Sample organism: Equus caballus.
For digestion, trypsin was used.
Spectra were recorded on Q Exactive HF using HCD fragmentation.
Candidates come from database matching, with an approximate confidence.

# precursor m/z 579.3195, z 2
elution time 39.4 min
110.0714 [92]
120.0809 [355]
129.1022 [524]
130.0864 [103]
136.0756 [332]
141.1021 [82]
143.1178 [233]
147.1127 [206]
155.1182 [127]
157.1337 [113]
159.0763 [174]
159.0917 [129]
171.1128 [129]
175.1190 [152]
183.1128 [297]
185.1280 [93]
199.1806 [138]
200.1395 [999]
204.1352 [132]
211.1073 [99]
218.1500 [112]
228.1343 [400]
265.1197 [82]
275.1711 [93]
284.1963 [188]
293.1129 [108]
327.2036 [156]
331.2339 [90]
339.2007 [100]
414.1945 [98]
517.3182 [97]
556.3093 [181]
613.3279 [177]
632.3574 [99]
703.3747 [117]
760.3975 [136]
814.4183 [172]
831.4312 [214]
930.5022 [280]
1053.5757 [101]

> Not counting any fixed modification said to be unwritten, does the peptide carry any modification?
Yes. To report: carbamidomethylation on E5.

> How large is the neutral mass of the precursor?
1156.624 Da. Working: subtract the proton mass 1.00728 from the m/z, then multiply by 2.

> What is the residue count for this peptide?
9 residues long.

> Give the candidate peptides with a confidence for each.
NLVQE(cam)WLAK
Match confidence: fairly high

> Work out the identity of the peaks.
a2 = 200.1395, y1-H2O = 129.1022, b2 = 228.1343, y7 = 930.5022, y6 = 831.4312, y1 = 147.1127, y6-NH3 = 814.4183, b3 = 327.2036, imm W = 159.0917, y5 = 703.3747, int. LA-CO = 157.1337, y2 = 218.1500, y1-NH3 = 130.0864, b2-NH3 = 211.1073, y4 = 517.3182, int. LA = 185.1280, y3 = 331.2339